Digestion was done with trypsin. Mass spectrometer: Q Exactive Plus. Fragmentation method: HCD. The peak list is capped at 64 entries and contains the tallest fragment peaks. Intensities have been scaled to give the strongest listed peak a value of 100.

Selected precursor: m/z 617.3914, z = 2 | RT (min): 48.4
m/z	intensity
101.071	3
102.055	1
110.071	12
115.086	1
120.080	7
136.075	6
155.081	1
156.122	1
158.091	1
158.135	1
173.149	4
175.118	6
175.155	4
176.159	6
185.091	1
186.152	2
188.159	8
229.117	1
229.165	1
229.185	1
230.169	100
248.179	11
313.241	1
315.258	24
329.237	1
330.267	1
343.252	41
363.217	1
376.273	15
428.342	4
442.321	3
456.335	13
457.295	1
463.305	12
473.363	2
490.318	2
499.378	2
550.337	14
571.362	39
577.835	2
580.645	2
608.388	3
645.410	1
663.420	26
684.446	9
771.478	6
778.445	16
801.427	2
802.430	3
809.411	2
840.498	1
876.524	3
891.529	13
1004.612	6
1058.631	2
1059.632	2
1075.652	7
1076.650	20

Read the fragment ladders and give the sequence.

The neutral mass of the precursor (m/z 617.3914, 2+) is 1232.768 Da.

Beginning at water plus a proton (19.018), read the y ions from the C-terminus:
y1 376.273: +357.255 = K(+229.16)
y2 463.305: +87.032 = S
y3 550.337: +87.032 = S
y4 663.420: +113.083 = L/I
y5 778.445: +115.025 = D
y6 891.529: +113.084 = L/I
What is left from the last y ion to MH+: 342.25 = L/I with the terminal +229.16

b ions: N-terminus first, starting mass one proton (1.007):
b1 343.252: +342.245 = L/I with the terminal +229.16
b2 456.335: +113.083 = L/I
b3 571.362: +115.027 = D
b4 684.446: +113.084 = L/I
b5 771.478: +87.032 = S
Difference between MH+ less water and the last b ion: 444.29 = a gap, perhaps K(+229.16) + S

It matches (+229.16)-LIDLSSK(+229.16), which is 1232.775 Da by calculation. These steps cannot tell L from I.

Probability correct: 98%
Fragment annotation:
internal-ID 229.117
tag ion 230.169
a1 315.258
b1 343.252
y1 376.273
a2 428.342
b2 456.335
y2 463.305
y3 550.337
b3 571.362
precursor-H2O²⁺ 608.388
y4-H2O 645.410
y4 663.420
b4 684.446
b5 771.478
y5 778.445
b6-H2O 840.498
y6 891.529